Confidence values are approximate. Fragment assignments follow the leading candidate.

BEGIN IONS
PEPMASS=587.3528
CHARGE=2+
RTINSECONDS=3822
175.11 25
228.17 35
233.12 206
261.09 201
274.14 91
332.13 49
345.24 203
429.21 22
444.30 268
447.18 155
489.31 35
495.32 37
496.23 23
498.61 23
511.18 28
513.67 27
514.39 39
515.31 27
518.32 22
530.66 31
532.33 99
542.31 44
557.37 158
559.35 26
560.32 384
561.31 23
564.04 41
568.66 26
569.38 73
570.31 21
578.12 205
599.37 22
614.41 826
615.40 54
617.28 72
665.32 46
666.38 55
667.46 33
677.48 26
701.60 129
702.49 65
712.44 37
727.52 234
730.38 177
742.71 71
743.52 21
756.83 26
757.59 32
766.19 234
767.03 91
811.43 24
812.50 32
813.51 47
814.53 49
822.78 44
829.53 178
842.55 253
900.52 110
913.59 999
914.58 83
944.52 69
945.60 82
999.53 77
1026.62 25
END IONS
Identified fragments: 175.11 is y1; 274.14 is y2; 345.24 is y3; 444.30 is y4; 557.37 is y5; 614.41 is y6; 727.52 is y7; 842.55 is y8; 913.59 is y9; 1026.62 is y10; 261.09 is b2; 332.13 is b3; 447.18 is b4; 560.32 is b5; 617.28 is b6; 730.38 is b7; 829.53 is b8; 900.52 is b9; 999.53 is b10; 429.21 is b4-H2O; 542.31 is b5-H2O; 599.37 is b6-H2O; 712.44 is b7-H2O; 811.43 is b8-H2O; 233.12 is a2; 532.33 is a5; 578.12 is prec-H2O++; 561.31 is b5 M+1; 615.40 is y6 M+1; 914.58 is y9 M+1
Sequence: FLADLGLVAVR
Match confidence: very high, 99%
Mods: none | Formula: C55H92N14O14 | Calculated mass: 1172.6917 Da | Precursor error: -0.6 ppm | Explained intensity: 76% | Backbone bonds with an ion: 10 of 10 | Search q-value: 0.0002 | Measured neutral mass: 1172.691 Da | Order not shown by the fragments: none

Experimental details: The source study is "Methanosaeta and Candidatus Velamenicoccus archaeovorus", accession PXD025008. Protease for the digest: trypsin. Instrument: LTQ Orbitrap Velos, CID. Low-resolution MS/MS; allow 0.5 m/z on fragment masses.